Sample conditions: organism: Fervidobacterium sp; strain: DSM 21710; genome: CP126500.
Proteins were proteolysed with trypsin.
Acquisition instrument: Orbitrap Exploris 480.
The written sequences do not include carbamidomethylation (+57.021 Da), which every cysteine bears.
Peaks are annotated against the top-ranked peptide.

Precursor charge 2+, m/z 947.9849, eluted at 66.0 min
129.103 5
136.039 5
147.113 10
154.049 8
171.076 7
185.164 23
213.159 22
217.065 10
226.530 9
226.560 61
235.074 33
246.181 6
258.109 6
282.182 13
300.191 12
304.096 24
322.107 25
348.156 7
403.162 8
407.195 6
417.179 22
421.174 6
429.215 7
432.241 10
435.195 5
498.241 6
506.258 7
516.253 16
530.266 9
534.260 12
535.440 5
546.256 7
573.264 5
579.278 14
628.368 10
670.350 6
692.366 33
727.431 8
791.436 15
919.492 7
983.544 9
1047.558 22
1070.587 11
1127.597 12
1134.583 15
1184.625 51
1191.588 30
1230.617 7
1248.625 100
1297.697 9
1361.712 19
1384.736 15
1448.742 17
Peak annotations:
y1-H2O+: 129.103
y1+: 147.113
a2+: 185.164
b2+: 213.159
internal SM(ox)-H2O: 217.065
internal SM(ox): 235.074
y2+: 246.181
b3-H2O+: 282.182
b3+: 300.191
internal SM(ox)S-H2O: 304.096
internal SM(ox)S: 322.107
internal M(ox)SL: 348.156
internal VSM(ox)S: 421.174
b4-H2O+: 429.215
y4+: 432.241
b5-H2O+: 516.253
b5+: 534.260
y5+: 579.278
y6-CH4SO+: 628.368
y6+: 692.366
y7-CH4SO+: 727.431
y7+: 791.436
y8+: 919.492
y10+: 1047.558
y11-CH4SO+: 1070.587
y11+: 1134.583
y13-CH4SO+: 1184.625
y13-H2O+: 1230.617
y13+: 1248.625
y14+: 1361.712
y15-CH4SO+: 1384.736
y15+: 1448.742
Rank 1: IVSM(ox)SLGGSGAQVLM(ox)DAVK
Certainty: 99%
Modified residues: oxidation on M4 and oxidation on M15; Elemental formula: C79H139N21O28S2; Precursor mass error: +0.7 ppm; Cleavages seen: 14 of 18; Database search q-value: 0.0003